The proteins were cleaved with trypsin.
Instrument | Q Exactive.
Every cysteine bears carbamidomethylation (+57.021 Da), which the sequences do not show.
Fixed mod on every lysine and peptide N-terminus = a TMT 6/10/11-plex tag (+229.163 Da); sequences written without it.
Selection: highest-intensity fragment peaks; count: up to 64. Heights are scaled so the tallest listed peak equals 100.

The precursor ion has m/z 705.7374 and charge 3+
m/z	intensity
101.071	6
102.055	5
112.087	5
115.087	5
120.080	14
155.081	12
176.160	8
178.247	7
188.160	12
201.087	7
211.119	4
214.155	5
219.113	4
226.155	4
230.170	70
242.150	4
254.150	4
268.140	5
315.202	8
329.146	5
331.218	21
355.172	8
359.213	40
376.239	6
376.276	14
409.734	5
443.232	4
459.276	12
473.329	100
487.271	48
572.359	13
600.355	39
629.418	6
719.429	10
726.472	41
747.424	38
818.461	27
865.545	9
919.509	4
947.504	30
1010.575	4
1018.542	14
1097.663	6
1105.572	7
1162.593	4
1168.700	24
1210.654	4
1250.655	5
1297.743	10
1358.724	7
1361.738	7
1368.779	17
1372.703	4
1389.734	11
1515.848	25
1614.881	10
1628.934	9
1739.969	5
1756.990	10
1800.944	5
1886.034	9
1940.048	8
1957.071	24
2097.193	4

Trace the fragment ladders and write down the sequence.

For precursor m/z 705.7374 and charge 3+: neutral mass 2114.190 Da.

y ions in order from the C-terminus, measured from water plus a proton (19.018):
y1 376.276: +357.258 = K(+229.16)
y2 473.329: +97.053 = P
y? 629.418: +156.089 = maybe R, or G + V; order not shown
y? 726.472: +97.054 = P
y? 1097.663: +371.191 = unidentified residues
y? 1168.700: +71.037 = A
y? 1297.743: +129.043 = E
y? 1368.779: +71.036 = A
y? 1515.848: +147.069 = F
y? 1628.934: +113.086 = L/I
y? 1756.990: +128.056 = Q
Interval from the last y ion to the full peptide (MH+): 358.21 = E with the terminal +229.16

The b series goes from the N-terminus, and its starting value is a proton (1.007):
b1 359.213: +358.206 = E with the terminal +229.16
b2 487.271: +128.058 = Q
b3 600.355: +113.084 = L/I
b4 747.424: +147.069 = F
b5 818.461: +71.037 = A
b6 947.504: +129.043 = E
b7 1018.542: +71.038 = A
b8 1105.572: +87.030 = S
b9 1162.593: +57.021 = G
b11 1389.734: +227.141 = maybe A + R, or L/I + N, or Q + V; order not shown

Partial sequence: EQLFAEASG{227.141}P{156.089}PK. Any L could be I.

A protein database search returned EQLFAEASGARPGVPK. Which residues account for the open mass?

AR weighs 227.138, for the gap of 227.141.
GV weighs 156.090, for the gap of 156.089.
The whole peptide comes to 2114.189 Da, against 2114.190 measured.

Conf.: 99%
Interpreted peaks: 101.071 = imm(Q), 102.055 = imm(E), 112.087 = imm(R-NH3), 120.080 = imm(F), 155.081 = PG internal, 201.087 = AE internal, 214.155 = QL-CO internal, 219.113 = FA internal, 230.170 = tag ion, 242.150 = QL internal, 254.150 = PGV internal, 331.218 = a1, 359.213 = b1, 376.276 = y1, 459.276 = a2, 473.329 = y2, 487.271 = b2, 572.359 = a3, 600.355 = b3, 629.418 = y4, 719.429 = a4, 726.472 = y5, 747.424 = b4, 818.461 = b5, 865.545 = y6-NH3, 919.509 = a6, 947.504 = b6, 1018.542 = b7, 1097.663 = y9, 1105.572 = b8, 1162.593 = b9, 1168.700 = y10, 1297.743 = y11, 1361.738 = a11, 1368.779 = y12, 1372.703 = b11-NH3, 1389.734 = b11, 1515.848 = y13, 1628.934 = y14, 1739.969 = y15-NH3, 1756.990 = y15